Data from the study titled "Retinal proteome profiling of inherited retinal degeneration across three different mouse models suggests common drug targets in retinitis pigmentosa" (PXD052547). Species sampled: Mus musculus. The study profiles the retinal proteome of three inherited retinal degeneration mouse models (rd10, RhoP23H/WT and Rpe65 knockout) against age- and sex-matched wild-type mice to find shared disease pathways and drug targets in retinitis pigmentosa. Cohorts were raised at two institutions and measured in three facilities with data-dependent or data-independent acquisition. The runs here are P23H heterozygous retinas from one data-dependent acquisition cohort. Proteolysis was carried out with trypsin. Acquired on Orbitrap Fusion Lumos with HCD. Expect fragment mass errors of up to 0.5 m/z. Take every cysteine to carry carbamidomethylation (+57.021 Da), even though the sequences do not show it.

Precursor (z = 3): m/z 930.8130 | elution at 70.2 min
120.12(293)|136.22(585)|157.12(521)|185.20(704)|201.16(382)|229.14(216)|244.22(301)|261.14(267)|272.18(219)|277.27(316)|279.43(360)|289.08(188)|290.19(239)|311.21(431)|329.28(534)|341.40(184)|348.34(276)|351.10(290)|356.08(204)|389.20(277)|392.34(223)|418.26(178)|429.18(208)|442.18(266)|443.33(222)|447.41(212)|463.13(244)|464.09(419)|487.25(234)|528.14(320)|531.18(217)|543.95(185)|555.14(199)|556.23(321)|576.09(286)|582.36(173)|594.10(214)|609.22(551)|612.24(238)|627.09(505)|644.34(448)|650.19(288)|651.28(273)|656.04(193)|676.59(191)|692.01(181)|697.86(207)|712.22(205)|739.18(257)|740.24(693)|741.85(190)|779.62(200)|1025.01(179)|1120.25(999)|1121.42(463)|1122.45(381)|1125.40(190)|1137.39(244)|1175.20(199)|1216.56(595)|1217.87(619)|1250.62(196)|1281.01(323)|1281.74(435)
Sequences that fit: {"[Acetyl]-AASGITSLPALPEDGGAAFPPGHFKDPK": "very likely"}
Formula: C127H192N32O39 | Monoisotopic mass: 2789.4024 Da | Precursor error: +5.3 ppm | Intensity explained: 27% | Bonds covered: 10 of 27 | From protein: Fibroblast growth factor 2 (Fgf2, P15655) | Species: Mus musculus | Measured neutral mass: 2789.417 Da
Ion assignments: 120.12: imm(F), 157.12: a(2), 185.20: b(2), 244.22: y(2) or a(3), 272.18: b(3), 311.21: b(4)-H2O, 329.28: b(4), 442.18: b(5), 487.25: y(4), 712.22: b(15)(2+), 740.24: b(16)(2+), 1025.01: y(20)(2+), 1175.20: y(23)(2+), 1216.56: b(25)(2+), 1250.62: b(13)